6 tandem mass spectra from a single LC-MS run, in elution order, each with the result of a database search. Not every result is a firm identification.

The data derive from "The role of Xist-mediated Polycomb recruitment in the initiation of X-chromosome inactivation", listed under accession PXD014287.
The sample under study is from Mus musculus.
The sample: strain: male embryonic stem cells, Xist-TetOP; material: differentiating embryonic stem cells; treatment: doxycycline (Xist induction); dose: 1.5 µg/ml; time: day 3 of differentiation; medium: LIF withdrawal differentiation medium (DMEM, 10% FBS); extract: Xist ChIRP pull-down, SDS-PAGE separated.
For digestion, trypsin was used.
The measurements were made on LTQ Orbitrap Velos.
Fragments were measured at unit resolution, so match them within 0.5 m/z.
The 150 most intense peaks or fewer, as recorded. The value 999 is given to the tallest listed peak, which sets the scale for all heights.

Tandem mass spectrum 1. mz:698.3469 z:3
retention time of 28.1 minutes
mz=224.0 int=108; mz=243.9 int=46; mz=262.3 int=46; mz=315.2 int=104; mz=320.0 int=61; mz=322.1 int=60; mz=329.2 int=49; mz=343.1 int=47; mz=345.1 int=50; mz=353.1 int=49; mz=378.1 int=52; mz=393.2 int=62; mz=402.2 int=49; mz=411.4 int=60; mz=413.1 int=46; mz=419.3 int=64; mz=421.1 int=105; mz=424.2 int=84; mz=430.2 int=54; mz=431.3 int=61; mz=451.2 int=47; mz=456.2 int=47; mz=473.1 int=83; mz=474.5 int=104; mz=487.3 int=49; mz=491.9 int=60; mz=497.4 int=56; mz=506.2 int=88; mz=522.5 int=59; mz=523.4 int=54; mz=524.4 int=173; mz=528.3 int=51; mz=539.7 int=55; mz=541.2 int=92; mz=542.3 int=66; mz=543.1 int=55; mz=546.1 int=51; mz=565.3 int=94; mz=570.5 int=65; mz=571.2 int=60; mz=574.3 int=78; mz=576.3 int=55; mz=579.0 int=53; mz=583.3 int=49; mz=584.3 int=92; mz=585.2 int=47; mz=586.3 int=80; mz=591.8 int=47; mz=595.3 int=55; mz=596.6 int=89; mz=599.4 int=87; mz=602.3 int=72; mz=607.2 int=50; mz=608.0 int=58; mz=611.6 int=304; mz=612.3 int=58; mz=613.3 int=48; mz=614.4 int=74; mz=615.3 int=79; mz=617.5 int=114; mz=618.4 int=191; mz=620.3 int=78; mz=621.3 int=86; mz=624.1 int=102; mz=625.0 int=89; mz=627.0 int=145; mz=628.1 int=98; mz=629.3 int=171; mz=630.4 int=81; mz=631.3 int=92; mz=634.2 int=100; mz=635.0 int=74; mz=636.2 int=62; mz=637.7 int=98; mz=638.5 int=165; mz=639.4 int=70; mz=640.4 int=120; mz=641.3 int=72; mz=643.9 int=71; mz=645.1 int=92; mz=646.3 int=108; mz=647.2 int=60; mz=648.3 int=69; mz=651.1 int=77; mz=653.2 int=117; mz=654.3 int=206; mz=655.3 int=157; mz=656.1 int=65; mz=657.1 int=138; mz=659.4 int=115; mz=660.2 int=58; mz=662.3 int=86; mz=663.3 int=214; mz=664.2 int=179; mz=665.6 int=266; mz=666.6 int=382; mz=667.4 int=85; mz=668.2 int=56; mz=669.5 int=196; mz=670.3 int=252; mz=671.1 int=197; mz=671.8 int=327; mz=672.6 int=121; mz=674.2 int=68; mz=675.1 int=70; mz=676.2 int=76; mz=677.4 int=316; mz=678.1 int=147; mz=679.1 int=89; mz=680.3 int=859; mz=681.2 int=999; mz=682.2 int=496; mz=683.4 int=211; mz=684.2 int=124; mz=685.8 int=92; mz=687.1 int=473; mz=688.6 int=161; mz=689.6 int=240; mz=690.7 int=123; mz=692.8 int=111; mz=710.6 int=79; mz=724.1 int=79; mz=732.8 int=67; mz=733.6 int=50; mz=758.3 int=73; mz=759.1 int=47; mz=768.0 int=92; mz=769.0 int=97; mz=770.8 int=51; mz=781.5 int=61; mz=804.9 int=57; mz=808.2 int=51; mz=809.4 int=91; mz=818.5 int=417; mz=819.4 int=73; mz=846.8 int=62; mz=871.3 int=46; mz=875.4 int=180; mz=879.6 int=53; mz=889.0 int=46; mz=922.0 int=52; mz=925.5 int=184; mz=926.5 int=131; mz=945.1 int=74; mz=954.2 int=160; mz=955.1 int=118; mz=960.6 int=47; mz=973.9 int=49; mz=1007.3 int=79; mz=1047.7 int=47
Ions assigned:
629.3: y5
1047.7: y8 +M[+15.9949]RD
768.0: y12++
818.5: y13++ +T
925.5: y15++ +TL
954.2: y16++ +G
345.1: b3 +WGT
674.2: b6 +LTD
474.5: b8++ +C[+71.0371]V
666.6: b11-H2O++
630.4: y5 M+1
Possible identities:
- WGTLTDC[+71.0371]VVM[+15.9949]RDPQTKR (almost certain, 99%)
Theoretical neutral mass: 2092.0194 Da | Explained intensity: 10% | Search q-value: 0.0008

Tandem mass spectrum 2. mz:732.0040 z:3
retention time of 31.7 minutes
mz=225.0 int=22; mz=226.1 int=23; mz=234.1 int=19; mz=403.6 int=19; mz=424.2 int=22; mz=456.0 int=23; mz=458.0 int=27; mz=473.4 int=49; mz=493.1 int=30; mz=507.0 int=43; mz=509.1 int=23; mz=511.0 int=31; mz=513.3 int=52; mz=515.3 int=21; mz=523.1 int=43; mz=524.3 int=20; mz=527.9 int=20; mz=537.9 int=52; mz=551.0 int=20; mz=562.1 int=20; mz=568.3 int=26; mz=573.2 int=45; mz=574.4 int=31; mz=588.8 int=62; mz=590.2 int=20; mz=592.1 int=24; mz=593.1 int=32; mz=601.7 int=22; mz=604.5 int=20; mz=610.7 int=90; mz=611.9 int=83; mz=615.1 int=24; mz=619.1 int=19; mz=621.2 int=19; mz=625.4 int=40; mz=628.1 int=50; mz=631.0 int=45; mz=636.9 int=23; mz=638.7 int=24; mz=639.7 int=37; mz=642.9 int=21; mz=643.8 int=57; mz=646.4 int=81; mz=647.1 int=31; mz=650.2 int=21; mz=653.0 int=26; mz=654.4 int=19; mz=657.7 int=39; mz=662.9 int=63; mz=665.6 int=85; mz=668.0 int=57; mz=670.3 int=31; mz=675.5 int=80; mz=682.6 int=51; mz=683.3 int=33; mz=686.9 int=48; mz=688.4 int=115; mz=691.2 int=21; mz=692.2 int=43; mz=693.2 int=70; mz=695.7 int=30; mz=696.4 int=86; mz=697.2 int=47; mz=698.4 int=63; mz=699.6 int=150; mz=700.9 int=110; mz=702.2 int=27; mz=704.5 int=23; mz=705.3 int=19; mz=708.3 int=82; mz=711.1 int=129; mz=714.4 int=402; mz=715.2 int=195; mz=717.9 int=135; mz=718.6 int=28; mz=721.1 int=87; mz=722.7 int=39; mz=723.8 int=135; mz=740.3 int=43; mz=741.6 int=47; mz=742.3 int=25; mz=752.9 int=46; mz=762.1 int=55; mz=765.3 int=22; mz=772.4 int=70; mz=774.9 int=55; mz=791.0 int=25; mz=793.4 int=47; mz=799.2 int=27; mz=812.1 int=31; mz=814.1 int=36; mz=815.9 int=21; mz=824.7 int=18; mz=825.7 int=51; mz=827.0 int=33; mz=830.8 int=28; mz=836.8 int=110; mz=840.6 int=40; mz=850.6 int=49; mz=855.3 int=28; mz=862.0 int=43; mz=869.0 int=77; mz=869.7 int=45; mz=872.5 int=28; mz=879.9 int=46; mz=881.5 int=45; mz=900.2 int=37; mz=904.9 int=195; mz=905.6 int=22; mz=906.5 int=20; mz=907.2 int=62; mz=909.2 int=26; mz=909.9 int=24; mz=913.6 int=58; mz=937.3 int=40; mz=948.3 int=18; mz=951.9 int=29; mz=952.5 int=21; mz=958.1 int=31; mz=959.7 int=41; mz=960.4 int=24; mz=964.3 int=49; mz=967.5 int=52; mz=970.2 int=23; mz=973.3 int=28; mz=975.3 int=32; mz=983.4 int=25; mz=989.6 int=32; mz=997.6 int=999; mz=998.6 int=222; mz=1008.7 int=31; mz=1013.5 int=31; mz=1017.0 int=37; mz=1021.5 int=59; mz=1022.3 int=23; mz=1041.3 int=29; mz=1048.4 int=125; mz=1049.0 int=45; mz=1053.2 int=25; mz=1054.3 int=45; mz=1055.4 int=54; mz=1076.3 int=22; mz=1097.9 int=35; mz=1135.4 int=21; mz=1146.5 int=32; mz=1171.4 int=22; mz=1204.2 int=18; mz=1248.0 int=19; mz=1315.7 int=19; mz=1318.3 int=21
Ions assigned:
904.9: y17++
646.4: y18+++ +E
997.6: y19++ +G
665.6: y19+++
1048.4: y20++ +T
573.2: b6
836.8: b16++
675.5: y7-H2O
688.4: y13-H2O++
Possible identities:
- VTGEADVEFATHEDAVAAM[+15.9949]SK (more likely than not, 75%)

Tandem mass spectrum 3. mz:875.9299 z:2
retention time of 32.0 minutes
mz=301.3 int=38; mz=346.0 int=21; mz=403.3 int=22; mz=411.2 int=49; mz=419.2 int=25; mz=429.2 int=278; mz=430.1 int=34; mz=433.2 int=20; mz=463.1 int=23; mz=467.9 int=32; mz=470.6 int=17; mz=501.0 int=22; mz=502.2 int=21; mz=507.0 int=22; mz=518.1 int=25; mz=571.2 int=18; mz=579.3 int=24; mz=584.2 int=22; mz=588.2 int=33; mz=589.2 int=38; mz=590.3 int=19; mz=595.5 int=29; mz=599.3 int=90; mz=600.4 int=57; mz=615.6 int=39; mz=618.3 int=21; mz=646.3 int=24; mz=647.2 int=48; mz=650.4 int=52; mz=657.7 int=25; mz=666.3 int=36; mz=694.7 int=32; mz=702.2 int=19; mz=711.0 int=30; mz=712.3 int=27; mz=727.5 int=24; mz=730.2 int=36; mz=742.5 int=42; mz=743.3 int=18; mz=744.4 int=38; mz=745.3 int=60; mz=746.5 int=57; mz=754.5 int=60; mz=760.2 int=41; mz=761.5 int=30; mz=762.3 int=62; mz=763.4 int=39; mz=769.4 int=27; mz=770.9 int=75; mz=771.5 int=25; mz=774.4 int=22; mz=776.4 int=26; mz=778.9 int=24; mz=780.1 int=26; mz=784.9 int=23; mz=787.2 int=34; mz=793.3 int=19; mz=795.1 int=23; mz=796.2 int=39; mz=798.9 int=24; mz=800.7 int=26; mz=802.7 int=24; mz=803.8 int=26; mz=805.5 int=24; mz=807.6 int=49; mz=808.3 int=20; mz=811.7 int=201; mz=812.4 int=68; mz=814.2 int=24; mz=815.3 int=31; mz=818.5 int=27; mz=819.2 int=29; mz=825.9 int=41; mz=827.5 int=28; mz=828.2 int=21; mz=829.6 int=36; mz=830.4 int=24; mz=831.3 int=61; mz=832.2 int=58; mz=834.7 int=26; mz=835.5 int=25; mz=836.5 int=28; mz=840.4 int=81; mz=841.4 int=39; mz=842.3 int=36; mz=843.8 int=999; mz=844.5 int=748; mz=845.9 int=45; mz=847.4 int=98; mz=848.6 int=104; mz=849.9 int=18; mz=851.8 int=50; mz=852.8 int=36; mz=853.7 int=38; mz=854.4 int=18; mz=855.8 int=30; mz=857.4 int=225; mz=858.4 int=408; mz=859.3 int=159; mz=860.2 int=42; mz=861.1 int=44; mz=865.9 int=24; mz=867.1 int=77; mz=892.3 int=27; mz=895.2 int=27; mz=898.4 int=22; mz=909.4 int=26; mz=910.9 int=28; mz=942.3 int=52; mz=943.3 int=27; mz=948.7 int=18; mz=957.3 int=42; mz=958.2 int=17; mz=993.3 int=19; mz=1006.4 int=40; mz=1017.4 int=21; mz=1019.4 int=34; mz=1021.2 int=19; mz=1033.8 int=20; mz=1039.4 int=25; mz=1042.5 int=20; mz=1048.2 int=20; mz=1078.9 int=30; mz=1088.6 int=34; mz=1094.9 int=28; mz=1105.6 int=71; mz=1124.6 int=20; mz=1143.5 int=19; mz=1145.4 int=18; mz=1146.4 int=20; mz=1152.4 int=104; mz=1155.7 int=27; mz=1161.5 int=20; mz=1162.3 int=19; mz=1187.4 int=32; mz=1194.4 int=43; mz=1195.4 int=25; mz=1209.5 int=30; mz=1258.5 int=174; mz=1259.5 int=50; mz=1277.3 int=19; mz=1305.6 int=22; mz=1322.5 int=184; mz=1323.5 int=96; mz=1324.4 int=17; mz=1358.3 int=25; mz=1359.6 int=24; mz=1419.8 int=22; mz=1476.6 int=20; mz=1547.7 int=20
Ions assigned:
429.2: y5
599.3: y7 +GL
712.3: y8 +I
1006.4: y10 +M[+15.9949]M[+15.9949]
1105.6: y11 +V
811.7: y15++
646.3: b5
745.3: b6 +V
892.3: b7 +M[+15.9949]
1039.4: b8 +M[+15.9949]
1152.4: b9 +I
1209.5: b10 +G
1322.5: b11 +L
1476.6: b13 +PG
1547.7: b14 +A
411.2: y5-H2O
1305.6: b11-NH3
618.3: a5
1323.5: b11 M+1
Possible identities:
- KDC[+71.0371]EVVM[+15.9949]M[+15.9949]IGLPGAGK (almost certain, 99%)
Theoretical neutral mass: 1749.8464 Da | Explained intensity: 17% | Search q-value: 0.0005

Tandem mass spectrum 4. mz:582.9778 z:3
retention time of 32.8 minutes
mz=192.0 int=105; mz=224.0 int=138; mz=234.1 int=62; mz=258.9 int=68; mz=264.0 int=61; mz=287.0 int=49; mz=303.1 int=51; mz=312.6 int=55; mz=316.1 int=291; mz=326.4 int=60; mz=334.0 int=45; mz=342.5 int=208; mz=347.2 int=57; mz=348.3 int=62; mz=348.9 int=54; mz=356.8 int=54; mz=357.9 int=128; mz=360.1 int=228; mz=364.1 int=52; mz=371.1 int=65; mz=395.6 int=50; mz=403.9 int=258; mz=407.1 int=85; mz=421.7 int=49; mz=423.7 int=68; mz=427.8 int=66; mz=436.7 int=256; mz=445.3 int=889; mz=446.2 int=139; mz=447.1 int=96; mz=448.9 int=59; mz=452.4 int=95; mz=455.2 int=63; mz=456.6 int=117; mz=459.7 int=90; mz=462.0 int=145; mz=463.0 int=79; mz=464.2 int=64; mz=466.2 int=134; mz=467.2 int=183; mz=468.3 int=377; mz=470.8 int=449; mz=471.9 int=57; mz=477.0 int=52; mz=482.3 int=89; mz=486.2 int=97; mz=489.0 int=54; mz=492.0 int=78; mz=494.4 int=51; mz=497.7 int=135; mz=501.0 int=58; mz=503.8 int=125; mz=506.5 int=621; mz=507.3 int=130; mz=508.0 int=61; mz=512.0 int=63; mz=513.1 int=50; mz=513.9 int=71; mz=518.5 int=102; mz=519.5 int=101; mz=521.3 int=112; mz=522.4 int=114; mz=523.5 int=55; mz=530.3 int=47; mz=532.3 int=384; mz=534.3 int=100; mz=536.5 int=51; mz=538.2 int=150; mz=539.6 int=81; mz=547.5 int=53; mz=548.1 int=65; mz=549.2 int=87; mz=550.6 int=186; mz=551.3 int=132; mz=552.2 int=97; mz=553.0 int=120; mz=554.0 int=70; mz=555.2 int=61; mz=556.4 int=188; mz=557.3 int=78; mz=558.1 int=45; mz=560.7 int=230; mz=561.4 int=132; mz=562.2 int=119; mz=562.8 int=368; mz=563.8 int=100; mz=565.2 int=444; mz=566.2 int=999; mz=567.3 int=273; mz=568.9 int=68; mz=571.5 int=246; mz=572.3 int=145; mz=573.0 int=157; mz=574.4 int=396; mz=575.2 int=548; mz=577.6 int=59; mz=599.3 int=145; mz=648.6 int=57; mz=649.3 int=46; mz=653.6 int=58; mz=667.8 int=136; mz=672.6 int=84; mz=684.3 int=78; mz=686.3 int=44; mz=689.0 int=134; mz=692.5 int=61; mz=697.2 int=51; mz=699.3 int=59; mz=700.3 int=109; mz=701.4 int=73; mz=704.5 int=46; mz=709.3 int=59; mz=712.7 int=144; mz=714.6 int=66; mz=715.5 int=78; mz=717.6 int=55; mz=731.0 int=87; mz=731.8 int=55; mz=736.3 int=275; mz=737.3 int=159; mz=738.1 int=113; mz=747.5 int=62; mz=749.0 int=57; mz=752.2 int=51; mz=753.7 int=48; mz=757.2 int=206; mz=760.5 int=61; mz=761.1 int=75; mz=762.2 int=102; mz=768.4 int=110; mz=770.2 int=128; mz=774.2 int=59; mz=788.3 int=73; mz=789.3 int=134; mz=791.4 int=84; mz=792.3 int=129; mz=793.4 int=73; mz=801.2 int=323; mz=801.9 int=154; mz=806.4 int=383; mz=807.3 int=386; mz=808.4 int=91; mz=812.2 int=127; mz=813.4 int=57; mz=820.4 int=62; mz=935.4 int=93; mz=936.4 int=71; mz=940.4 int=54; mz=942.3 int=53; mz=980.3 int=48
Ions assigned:
234.1: y2 +SK
347.2: y3 +L
521.3: y4 +C[+71.0371]
649.3: y5 +Q
736.3: y6 +S
807.3: y7 +A
935.4: y8 +Q
468.3: y8++
532.3: y9++ +Q
684.3: b6
407.1: b7++ +Q
470.8: b8++ +Q
506.5: b9++ +A
801.2: b14++
737.3: y6 M+1
808.4: y7 M+1
936.4: y8 M+1
Possible identities:
- SRDLLVQQASQC[+71.0371]LSK (highly likely, 90%)
Theoretical neutral mass: 1745.9094 Da | Explained intensity: 18% | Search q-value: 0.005

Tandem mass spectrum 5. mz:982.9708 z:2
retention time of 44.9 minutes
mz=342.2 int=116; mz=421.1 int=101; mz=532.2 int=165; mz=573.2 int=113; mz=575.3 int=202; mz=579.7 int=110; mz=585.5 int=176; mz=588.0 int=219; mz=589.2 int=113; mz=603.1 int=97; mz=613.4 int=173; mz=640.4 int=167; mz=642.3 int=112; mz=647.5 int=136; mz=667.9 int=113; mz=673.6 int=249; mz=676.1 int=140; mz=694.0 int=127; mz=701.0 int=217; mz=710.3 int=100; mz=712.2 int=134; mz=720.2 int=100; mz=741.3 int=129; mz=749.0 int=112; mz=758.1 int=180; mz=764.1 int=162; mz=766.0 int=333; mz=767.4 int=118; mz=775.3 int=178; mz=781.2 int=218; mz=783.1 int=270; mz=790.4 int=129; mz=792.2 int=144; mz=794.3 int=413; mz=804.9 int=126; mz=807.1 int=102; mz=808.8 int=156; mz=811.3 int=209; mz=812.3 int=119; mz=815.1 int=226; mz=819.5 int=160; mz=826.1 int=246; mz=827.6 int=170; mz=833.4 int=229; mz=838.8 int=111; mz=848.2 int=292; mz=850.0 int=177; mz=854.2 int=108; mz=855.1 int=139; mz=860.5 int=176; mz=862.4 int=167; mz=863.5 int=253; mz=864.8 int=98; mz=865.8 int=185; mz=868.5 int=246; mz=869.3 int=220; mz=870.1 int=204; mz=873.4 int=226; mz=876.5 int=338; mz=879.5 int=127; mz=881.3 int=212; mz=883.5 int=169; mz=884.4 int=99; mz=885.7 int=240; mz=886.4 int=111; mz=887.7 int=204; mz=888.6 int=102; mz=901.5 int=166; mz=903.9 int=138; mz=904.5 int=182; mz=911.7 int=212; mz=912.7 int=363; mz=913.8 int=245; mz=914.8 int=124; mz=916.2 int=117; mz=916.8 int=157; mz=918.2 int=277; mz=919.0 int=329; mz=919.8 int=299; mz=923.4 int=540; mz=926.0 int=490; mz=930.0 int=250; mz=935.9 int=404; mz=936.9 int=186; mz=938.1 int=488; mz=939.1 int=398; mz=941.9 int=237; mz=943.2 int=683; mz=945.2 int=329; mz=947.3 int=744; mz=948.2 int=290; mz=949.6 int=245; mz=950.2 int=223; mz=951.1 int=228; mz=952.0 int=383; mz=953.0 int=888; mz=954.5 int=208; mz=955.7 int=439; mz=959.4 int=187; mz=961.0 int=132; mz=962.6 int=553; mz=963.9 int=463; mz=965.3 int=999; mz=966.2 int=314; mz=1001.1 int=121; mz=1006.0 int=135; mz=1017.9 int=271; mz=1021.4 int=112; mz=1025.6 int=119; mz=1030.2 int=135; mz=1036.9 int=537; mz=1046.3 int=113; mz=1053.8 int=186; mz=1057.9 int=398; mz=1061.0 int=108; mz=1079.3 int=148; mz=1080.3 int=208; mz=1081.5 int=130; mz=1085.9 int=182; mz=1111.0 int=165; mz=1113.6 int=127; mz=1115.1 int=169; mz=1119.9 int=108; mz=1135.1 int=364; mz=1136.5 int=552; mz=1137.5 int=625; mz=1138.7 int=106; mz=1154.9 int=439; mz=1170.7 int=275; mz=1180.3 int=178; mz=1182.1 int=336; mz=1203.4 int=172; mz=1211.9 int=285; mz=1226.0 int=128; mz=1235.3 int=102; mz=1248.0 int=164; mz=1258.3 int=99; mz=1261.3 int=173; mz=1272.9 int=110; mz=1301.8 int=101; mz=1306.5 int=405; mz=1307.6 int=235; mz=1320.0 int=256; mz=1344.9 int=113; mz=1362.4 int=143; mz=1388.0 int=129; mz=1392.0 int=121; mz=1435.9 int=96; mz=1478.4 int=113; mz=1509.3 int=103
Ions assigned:
923.4: y8
1079.3: y10 +GV
1136.5: y11 +G
1235.3: y12 +V
1306.5: y13 +A
588.0: b7
712.2: b9-H2O
811.3: b10-H2O
589.2: b7 M+1
812.3: b10-H2O M+1
1307.6: y13 M+1
Possible identities:
- GTGGVDTAAVGGVFDVSNADR (less likely, 35%)

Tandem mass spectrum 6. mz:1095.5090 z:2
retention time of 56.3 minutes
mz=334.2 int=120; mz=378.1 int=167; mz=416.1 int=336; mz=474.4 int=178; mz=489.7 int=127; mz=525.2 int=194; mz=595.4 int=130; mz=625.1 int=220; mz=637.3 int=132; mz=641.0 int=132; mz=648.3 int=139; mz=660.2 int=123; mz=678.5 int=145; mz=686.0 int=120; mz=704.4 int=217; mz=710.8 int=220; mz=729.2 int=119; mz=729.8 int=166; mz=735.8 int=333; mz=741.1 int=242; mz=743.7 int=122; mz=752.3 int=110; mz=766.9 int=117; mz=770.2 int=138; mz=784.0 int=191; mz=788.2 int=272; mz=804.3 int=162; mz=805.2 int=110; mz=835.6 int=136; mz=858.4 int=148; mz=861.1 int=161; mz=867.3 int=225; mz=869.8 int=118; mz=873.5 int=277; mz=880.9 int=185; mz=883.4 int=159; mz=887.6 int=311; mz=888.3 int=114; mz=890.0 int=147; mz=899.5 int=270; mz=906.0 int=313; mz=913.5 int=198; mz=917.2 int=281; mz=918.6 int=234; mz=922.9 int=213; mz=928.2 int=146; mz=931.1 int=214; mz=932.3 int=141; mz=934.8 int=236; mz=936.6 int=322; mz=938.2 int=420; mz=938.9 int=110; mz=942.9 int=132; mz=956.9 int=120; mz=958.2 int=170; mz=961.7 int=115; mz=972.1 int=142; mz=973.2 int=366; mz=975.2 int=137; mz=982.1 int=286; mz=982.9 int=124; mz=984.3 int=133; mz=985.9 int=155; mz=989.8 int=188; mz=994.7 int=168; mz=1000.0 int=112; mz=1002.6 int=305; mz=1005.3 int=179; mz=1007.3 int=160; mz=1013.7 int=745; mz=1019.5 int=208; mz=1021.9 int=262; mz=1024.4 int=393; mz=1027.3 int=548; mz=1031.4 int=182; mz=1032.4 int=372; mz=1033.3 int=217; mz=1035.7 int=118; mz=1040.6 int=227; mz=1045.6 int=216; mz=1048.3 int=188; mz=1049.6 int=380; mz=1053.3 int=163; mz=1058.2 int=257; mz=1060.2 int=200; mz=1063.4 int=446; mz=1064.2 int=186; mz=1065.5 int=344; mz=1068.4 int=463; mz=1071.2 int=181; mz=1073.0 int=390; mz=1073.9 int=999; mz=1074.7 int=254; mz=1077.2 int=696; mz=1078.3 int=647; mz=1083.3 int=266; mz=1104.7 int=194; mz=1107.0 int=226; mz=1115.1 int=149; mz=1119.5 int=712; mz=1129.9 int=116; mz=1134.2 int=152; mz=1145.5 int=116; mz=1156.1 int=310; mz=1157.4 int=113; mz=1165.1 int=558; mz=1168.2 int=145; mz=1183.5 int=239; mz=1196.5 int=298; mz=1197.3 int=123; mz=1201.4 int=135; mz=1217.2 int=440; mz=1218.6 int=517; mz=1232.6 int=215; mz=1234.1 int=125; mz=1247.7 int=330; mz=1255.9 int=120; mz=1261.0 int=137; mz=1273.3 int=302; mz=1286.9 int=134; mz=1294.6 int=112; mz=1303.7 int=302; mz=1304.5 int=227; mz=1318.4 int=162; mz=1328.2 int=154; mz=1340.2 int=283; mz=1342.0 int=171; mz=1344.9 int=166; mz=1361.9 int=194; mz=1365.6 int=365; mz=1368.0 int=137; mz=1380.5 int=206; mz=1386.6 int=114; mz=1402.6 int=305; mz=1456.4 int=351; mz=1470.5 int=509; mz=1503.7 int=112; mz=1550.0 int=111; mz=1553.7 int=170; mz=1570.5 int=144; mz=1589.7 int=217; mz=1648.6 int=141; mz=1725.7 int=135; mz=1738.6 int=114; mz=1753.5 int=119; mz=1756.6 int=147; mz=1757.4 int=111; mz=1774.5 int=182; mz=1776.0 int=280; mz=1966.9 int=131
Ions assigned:
416.1: y4
804.3: y7 +C[+71.0371]DV
1032.4: y9 +DI
1119.5: y10 +S
1232.6: y11 +L
1303.7: y12 +A
1402.6: y13 +V
641.0: b6
788.2: b7 +F
958.2: b9 +VA
1071.2: b10 +L
1273.3: b12 +SD
1386.6: b13 +I
770.2: b7-H2O
1053.3: b10-H2O
1033.3: y9 M+1
1304.5: y12 M+1
Possible identities:
- M[+15.9949]SSFGDFVALSDIC[+71.0371]DVPTAK (almost certain, 99%)
Theoretical neutral mass: 2189.0021 Da | Explained intensity: 13% | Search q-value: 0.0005